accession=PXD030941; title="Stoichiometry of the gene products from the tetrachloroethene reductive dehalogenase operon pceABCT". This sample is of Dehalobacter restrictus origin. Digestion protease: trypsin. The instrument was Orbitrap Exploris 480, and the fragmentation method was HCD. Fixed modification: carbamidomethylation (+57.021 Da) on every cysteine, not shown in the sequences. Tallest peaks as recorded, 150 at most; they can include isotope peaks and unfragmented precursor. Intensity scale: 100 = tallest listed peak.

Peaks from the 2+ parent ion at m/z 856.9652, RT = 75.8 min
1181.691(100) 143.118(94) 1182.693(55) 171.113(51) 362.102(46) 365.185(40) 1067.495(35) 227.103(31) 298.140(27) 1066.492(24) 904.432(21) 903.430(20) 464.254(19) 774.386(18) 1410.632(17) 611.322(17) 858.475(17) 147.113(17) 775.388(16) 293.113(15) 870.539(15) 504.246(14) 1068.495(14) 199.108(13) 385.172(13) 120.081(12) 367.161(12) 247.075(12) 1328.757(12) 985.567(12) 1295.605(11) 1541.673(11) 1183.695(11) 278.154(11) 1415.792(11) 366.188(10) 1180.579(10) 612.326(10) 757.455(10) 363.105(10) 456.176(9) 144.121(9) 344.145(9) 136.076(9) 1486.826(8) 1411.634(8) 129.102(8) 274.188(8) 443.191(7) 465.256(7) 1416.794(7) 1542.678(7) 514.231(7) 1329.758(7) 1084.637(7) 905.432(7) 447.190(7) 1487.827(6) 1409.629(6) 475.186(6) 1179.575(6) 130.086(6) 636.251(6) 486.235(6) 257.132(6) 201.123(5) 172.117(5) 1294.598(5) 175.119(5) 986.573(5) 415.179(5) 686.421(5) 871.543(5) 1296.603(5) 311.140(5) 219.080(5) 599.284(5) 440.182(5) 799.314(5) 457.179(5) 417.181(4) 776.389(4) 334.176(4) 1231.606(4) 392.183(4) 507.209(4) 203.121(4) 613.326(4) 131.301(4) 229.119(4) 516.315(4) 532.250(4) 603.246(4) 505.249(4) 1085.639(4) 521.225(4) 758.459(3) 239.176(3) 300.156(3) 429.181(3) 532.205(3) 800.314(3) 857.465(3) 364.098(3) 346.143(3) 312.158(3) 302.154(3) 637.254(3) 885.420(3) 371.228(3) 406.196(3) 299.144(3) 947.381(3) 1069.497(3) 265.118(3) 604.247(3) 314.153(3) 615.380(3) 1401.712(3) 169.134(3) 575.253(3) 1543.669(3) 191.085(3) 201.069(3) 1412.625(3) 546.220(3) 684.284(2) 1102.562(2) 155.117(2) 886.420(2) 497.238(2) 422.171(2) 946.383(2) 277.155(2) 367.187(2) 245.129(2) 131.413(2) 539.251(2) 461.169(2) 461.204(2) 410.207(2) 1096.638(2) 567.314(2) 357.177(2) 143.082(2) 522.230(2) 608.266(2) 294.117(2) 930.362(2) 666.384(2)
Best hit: PEASFPVDIAAVLEVR [99%]
PTMs: none
Error: +0.8 ppm
From protein: Desulfoferrodoxin (GQ588_04810, A0A857DIH4)
Residues: 99-114
Species: Dehalobacter restrictus
Peak identities:
175.119 → y1 +R
274.188 → y2 +V
516.315 → y4 +LE
615.380 → y5 +V
686.421 → y6 +A
757.455 → y7 +A
870.539 → y8 +I
985.567 → y9 +D
1084.637 → y10 +V
1181.691 → y11 +P
1328.757 → y12 +F
1415.792 → y13 +S
1486.826 → y14 +A
227.103 → b2 +PE
298.140 → b3 +A
385.172 → b4 +S
367.161 → b4-H2O
514.231 → b5-H2O
199.108 → a2
357.177 → a4
300.156 → internal-DIA
312.158 → internal-PVD
567.314 → internal-PVDIAA
120.081 → imm F
299.144 → b3 M+1
758.459 → y7 M+1
871.543 → y8 M+1
986.573 → y9 M+1
1085.639 → y10 M+1
1182.693 → y11 M+1
1183.695 → y11 M+2
1329.758 → y12 M+1
1416.794 → y13 M+1
1487.827 → y14 M+1